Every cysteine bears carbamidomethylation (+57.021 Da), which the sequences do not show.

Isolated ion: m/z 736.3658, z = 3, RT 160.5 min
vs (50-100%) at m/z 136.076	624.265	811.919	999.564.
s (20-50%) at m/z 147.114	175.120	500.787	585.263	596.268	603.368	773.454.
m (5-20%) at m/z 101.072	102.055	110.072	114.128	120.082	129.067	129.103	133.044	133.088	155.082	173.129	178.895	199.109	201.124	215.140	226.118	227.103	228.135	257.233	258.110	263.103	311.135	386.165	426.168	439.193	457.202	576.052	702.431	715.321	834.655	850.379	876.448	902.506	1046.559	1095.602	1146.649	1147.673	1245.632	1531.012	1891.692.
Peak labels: y1 +R (175.120) | y5 (603.368) | y6 +V (702.431) | y8 +EA (902.506) | y9 +P (999.564) | y15++ (811.919) | b2 +AG (129.067) | b3 +E (258.110) | b4 +Q (386.165) | b5 +A (457.202) | b6 +Q (585.263) | b5-H2O (439.193) | a2 (101.072) | internal PPGDQE (624.265) | immonium E (102.055)
Putative peptide: AGEQAQPPGDQEPEAVLAMLR (confidence 99%)
PTMs: none | Molecular formula: C93H151N27O33S | Precursor error: +3.1 ppm | Explained intensity: 47% | Cleavages seen: 10 of 20 | Taxon: Homo sapiens | Neutral mass: 2206.076 Da | Order not shown by the fragments: A1-G2, P7-E12, E14-A15, L17-L20

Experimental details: The sample comes from Homo sapiens. Recorded for this sample: strain: MCF7; material: cell line. Proteolytic enzyme: trypsin. Acquired with HCD fragmentation.